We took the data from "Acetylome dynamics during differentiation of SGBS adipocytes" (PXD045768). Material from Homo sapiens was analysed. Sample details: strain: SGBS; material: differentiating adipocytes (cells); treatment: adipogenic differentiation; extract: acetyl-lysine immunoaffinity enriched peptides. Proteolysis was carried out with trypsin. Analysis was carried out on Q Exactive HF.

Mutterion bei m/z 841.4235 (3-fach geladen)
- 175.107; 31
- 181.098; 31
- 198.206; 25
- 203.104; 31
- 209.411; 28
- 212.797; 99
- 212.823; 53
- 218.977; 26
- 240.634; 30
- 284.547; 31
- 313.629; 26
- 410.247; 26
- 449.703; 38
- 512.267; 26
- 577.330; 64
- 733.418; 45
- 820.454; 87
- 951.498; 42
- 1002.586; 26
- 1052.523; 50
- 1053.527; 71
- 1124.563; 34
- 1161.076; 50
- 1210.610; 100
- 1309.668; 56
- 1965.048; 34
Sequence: TTPTYGDLNHLVSATMSGVTTSLR
Confidence: good, 90%
Other contenders: -
Modified residues: none | Elemental formula: C107H176N30O38S | Theoretical neutral mass: 2521.2483 Da | Error: +0.2 ppm | Matched intensity: 44% | Bond coverage: 8 of 23 | Species: Homo sapiens | Cleavage: one end was not made by the enzyme | Stretches of unproven order: P3-L11, S13-A14, G18-V19, T20-R24
Fragment matches:
* 1210.610 = y12
* 820.454 = y8
* 577.330 = y5
* 1309.668 = y13
* 1052.523 = y10
* 733.418 = y7
* 951.498 = y9
* 175.107 = a2
* 203.104 = b2